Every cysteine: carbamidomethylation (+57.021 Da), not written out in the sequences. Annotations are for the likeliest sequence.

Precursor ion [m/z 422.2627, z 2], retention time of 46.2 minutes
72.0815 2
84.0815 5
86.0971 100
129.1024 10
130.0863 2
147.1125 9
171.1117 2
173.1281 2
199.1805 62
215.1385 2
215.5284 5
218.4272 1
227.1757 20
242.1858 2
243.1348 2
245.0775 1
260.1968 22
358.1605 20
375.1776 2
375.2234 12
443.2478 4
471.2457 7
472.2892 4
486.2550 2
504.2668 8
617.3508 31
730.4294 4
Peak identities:
- y1 +K, 147.1125
- y2 +I, 260.1968
- y3 +D, 375.2234
- y4 +E, 504.2668
- y5 +L, 617.3508
- y6 +L, 730.4294
- b2 +LL, 227.1757
- y1-H2O, 129.1024
- y1-NH3, 130.0863
- y2-H2O, 242.1858
- y4-H2O, 486.2550
- a2, 199.1805
- internal-LE-CO, 215.1385
- internal-LE, 243.1348
- internal-ED, 245.0775
- internal-LED, 358.1605
- internal-LLED, 471.2457
- imm. K-NH3, 84.0815
- imm. L/I, 86.0971
Proposed sequence: LLLEDIK
Reliability: 80%
Runners-up: LLLEDLK - 15%
The sequence fits with Ile and with Leu.

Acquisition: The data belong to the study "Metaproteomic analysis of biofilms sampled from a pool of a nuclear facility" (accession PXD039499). Bead-beating extraction, short SDS-PAGE band, reduction and alkylation, trypsin digestion; nanoLC on C18, 60 min gradient, Q Exactive HF data-dependent top20. Recorded for this sample: organism: biofilm bacterial community (Sphingomonas, Caulobacter, Acidovorax); material: biofilm scraped from pool wall; setting: storage pool for radioactive materials in a nuclear facility. The proteins underwent trypsin digestion. Mass spectrometer: Q Exactive HF.